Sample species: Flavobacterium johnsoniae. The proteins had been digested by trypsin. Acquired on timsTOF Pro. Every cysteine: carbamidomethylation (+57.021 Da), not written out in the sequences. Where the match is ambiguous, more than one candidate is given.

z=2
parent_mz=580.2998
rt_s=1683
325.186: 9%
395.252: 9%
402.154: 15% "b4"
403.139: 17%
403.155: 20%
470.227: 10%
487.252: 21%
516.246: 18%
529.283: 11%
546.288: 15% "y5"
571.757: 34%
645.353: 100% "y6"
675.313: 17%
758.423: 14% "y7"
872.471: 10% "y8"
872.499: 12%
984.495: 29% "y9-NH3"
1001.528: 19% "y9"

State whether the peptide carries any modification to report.
No, none.

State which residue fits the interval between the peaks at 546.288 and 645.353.
Taking the difference yields 99.065, in agreement with valine (V), residue mass 99.068.

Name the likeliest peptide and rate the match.
SAENLVNGVEK (confidence 0.99)